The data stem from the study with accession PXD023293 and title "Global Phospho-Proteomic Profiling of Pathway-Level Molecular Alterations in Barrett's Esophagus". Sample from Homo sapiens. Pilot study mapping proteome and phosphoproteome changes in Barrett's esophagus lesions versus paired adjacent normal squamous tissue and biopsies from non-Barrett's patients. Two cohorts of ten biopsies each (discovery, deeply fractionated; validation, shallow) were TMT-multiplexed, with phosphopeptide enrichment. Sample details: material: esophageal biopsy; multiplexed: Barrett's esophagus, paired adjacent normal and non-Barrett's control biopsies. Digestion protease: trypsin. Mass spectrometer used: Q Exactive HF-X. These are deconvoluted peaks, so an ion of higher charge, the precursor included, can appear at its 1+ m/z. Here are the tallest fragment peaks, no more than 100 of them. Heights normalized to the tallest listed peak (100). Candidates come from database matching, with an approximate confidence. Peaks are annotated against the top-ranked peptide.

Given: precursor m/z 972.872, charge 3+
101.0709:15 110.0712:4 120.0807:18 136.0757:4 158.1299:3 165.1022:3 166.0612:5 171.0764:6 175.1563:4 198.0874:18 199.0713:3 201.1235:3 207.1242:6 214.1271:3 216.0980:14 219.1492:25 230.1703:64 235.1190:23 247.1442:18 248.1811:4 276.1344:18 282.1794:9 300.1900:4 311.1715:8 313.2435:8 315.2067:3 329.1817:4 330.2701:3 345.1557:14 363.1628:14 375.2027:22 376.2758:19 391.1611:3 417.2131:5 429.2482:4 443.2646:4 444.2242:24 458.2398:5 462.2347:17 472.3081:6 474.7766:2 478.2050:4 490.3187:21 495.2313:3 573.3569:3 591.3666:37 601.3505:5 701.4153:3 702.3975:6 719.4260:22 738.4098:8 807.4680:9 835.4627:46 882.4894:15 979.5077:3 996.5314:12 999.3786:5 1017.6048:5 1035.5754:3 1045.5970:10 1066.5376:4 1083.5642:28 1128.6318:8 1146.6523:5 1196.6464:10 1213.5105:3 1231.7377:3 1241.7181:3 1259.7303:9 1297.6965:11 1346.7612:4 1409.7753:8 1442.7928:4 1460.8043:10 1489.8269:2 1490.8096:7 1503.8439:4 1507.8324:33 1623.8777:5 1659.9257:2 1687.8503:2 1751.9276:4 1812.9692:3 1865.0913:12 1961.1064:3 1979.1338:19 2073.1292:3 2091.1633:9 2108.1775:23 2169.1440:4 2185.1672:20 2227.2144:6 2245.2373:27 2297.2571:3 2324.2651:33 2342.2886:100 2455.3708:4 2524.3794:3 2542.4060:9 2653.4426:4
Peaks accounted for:
376.2758	y1 +K[TMT6plex]
490.3187	y2 +N
591.3666	y3 +T
719.4260	y4 +Q
882.4894	y5 +Y
996.5314	y6 +N
1083.5642	y7 +S
1196.6464	y8 +L
1297.6965	y9 +T
1507.8324	y11 +PL
1865.0913	y12 +K[TMT6plex]
1979.1338	y13 +N
2108.1775	y14 +E
2245.2373	y15 +H
2342.2886	y16 +P
2455.3708	y17 +L
2542.4060	y18 +S
247.1442	b2 +VF
375.2027	b3 +Q
462.2347	b4 +S
1409.7753	b10
472.3081	y2-H2O
573.3569	y3-H2O
701.4153	y4-H2O
702.3975	y4-NH3
979.5077	y6-NH3
1066.5376	y7-NH3
1490.8096	y11-NH3
1961.1064	y13-H2O
2091.1633	y14-NH3
2227.2144	y15-H2O
2324.2651	y16-H2O
2524.3794	y18-H2O
2653.4426	y19-NH3
444.2242	b4-H2O
219.1492	a2
198.0874	internal QS-H2O
201.1235	internal SL
207.1242	internal PH-CO
216.0980	internal QS
235.1190	internal PH
276.1344	internal FQ
311.1715	internal QSL-H2O
329.1817	internal QSL
478.2050	internal PHEN
601.3505	internal ENK[TMT6plex]
738.4098	internal HENK[TMT6plex]
835.4627	internal PHENK[TMT6plex]
101.0709	Q immonium
110.0712	H immonium
120.0807	F immonium
136.0757	Y immonium
230.1703	tag ion
Possible sequences:
  VFQSLPHENK[TMT6plex]PLTLSNYQTNK[TMT6plex] (confidence 99%)
Formula: C126[13C]8H212N32[15N]2O38; Species: Homo sapiens; Observed mass: 2915.594 Da; Stretches of unproven order: V1-F2, P11-L12